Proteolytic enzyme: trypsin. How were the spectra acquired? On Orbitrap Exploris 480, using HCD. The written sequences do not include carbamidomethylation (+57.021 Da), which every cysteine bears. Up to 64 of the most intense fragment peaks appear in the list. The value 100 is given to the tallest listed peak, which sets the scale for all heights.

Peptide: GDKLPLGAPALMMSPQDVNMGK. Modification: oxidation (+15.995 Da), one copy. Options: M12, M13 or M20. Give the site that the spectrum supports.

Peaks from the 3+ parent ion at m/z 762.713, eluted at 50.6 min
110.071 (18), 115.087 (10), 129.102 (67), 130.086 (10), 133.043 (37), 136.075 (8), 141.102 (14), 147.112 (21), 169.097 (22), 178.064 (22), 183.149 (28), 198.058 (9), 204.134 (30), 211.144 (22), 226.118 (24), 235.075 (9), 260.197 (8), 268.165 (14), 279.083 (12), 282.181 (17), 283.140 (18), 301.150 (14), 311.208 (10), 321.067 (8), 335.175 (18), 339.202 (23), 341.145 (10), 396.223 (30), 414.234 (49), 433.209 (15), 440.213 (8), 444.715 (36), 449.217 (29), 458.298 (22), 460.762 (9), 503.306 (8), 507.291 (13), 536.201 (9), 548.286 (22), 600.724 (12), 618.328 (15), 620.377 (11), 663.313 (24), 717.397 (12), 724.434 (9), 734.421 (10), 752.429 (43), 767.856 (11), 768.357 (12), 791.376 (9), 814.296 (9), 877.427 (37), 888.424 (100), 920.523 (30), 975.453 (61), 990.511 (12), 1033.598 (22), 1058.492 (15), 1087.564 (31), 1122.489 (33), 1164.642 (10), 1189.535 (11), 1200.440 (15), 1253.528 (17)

The assignment to M13 agrees with y10 at 1122.489 and b12 at 1164.642, while the assignment to M12 does not. The evidence from y8++ at 444.715, y4 at 449.217 and y9 at 975.453 fits M13 and not M20. The answer is M13, corresponding to GDKLPLGAPALMM[+15.9949]SPQDVNMGK.

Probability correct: 0.99
Annotation: y1 (147.112), y2 (204.134), y3 (335.175), y4 (449.217), y5 (548.286), y6 (663.313), y7 (791.376), y8 (888.424), y8++ (444.715), y9 (975.453), y10 (1122.489), y11 (1253.528), y14++ (767.856), b3 (301.150), b4 (414.234), b8 (752.429), b10 (920.523), b10++ (460.762), b11 (1033.598), b12 (1164.642), y1-H2O (129.102), y1-NH3 (130.086), y10-CH4SO (1058.492), y11-CH4SO (1189.535), b3-H2O (283.140), b4-H2O (396.223), b8-H2O (734.421), a8 (724.434), int. AP-CO (141.102), int. AP (169.097), int. LP-CO (183.149), int. LP (211.144), int. PQ (226.118), int. M[+15.9949]S (235.075), int. PLG (268.165), int. MM[+15.9949] (279.083), int. PAL (282.181), int. PLGA (339.202), int. PQD (341.145), int. PQDV (440.213), int. PLGAPA (507.291), y14++ iso1 (768.357)